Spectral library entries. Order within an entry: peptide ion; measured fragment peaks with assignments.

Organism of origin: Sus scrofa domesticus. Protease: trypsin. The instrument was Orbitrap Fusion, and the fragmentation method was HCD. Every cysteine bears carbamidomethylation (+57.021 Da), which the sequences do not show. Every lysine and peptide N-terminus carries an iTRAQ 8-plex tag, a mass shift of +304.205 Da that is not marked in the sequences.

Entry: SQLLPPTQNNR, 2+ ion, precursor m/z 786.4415
110.072 4
139.087 6
141.094 10
143.101 9
145.099 4
145.112 4
147.110 11
149.117 6
157.097 4
159.104 6
175.119 11 y1
201.182 14
203.184 21
205.190 11
219.192 8
221.194 11
223.201 6
300.111 3
305.208 10
362.229 3
364.246 3 a1
374.230 16
386.177 3 y3-NH3
392.240 24 b1
409.267 3
413.712 3 y7^2
424.217 4 PPTQ internal
442.266 6
451.314 6
492.302 7 a2
502.289 12 b2-H2O
520.299 35 b2
531.264 4 y4
538.266 3 PPTQN internal
605.388 19 a3
615.377 4 b3-H2O
633.384 48 b3
652.304 6 PPTQNN internal
653.296 3
669.332 4
670.319 9
712.332 3 y6-NH3
718.475 7 a4
729.358 11 y6
746.467 28 b4
766.384 10
777.930 3 prec-NH3^2
792.366 6
808.398 3 y7-H2O
809.391 34 y7-NH3
826.417 100 y7
922.467 4 y8-NH3
939.502 20 y8
1052.585 13 y9
1163.622 4 y10-NH3
1180.641 10 y10
1250.657 4
1267.676 49
1270.747 5
1353.700 3
1423.746 3
1425.771 7
1427.778 6
1429.779 4
Match probability: 99%

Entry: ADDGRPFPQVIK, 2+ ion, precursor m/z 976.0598
139.087 17
141.094 42
143.101 38
145.100 16
145.110 16
147.110 42
149.117 20
157.097 14
159.104 24
163.111 14
175.119 25
201.180 68
203.184 100
205.191 53
219.191 43
221.194 64
223.201 27
226.119 12
305.208 39
325.188 12 PQV internal
374.231 14
376.244 30 b1
404.278 13
429.217 13
434.249 30
451.314 83 y1
465.241 16
491.272 42 b2
564.397 21 y2
606.297 49 b3
644.828 25 b9^2
647.885 17
673.417 34 y9^2
680.368 16
694.368 20 b10^2
730.925 22 y10^2
731.437 13
750.920 16 b11^2
788.466 12
802.409 13 b5-NH3
815.461 15
819.422 26 b5
865.962 18
888.580 14 y5
967.053 12 prec-H2O^2
967.557 24 prec-NH3^2
1041.618 19
1042.638 13
1046.525 15 b7-NH3
1156.661 13
1213.556 11
1294.758 18
1345.827 23 y9
1359.728 18
1460.861 18 y10
1472.819 19
1628.909 12
1629.925 23
1630.902 12
1644.771 17
1645.751 28
1646.913 86
1648.942 13
1805.022 12
Match probability: 99%